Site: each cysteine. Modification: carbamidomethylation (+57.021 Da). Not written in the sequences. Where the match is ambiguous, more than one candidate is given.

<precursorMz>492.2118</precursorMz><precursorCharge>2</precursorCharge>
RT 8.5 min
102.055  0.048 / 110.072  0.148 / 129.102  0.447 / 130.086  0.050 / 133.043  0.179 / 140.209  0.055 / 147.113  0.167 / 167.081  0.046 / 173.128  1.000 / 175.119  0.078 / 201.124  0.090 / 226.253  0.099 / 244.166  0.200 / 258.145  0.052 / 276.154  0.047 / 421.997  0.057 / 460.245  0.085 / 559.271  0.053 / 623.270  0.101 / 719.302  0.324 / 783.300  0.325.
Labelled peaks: [(102.055, "immonium E"), (129.102, "y1-H2O"), (130.086, "y1-NH3"), (133.043, "immonium C(cam)"), (147.113, "y1"), (173.128, "a2"), (201.124, "b2"), (258.145, "y2-H2O"), (276.154, "y2"), (559.271, "y5-CH4SO"), (623.270, "y5"), (719.302, "y6-CH4SO"), (783.300, "y6")]
Ranking:
1) SLCEM(ox)AEK - 0.99
Calculated monoisotopic mass: 982.4100 Da
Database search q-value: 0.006
Observed mass: 982.409 Da
Order taken from the database: S1-L2, E4-A6

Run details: The sample was digested using trypsin. Measured on Orbitrap Exploris 480.